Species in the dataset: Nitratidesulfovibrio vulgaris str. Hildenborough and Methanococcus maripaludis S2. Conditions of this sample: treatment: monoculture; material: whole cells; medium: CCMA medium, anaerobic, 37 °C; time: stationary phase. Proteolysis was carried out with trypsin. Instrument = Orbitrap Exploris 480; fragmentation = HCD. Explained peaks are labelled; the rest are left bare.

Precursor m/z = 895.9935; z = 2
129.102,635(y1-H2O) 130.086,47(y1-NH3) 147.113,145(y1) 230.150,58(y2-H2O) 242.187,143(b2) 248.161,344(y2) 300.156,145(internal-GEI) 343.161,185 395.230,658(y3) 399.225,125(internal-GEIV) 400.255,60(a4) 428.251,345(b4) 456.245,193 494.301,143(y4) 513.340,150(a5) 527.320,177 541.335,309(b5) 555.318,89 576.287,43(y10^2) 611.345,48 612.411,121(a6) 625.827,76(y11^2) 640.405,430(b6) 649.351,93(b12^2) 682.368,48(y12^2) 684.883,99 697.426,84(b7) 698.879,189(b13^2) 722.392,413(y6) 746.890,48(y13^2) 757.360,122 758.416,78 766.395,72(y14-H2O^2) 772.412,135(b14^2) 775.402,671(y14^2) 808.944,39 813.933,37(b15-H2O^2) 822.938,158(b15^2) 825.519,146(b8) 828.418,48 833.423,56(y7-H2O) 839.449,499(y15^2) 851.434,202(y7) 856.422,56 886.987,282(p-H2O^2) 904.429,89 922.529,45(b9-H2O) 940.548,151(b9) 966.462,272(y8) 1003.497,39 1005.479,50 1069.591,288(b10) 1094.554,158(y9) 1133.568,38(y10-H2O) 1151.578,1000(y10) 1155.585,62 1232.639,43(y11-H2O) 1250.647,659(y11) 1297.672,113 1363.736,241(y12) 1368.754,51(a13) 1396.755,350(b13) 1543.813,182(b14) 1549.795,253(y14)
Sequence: IKGEIVGKDEPMVFTK, probability 0.99
PTMs: none
Formula: C81H135N19O24S
Calculated mass: 1789.9648 Da
Error: +4.3 ppm
Intensity explained: 88%
Backbone bonds with an ion: 14 of 15
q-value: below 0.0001
From protein: Large ribosomal subunit protein eL20 (rpl18a, Q6M157)
Taxon: Methanococcus maripaludis
Observed mass: 1789.972 Da